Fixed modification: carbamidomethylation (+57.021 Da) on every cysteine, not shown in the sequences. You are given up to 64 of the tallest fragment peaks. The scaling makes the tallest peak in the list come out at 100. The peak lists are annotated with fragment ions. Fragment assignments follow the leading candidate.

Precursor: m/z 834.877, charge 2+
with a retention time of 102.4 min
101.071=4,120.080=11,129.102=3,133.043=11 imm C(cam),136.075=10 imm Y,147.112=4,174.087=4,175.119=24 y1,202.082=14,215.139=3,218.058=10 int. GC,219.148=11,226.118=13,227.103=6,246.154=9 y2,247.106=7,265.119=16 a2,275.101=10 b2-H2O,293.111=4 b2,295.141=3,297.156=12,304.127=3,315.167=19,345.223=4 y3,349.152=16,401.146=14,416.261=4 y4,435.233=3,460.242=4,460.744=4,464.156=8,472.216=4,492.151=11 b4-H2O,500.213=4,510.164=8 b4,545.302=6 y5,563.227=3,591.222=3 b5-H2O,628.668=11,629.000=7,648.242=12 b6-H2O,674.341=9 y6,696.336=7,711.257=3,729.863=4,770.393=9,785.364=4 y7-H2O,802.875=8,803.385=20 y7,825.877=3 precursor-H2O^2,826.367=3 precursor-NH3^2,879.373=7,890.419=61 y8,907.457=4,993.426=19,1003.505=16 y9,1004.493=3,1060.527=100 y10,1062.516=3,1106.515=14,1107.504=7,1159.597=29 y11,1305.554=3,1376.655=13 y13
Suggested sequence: EYGCVGLSEEEAVAR - confident, 99%
Mods: only the fixed ones; Matched intensity: 58%; Backbone bonds with an ion: 12 of 14; Source protein: Thioredoxin reductase 2, mitochondrial (TXNRD2, Q9NNW7); Protein positions: 404-418; Observed mass: 1667.739 Da

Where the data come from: Organism of origin: Homo sapiens. The sample: material: colorectal tissue, microdissected cells (FFPE); clinical group: adenoma. Dissociation method: HCD.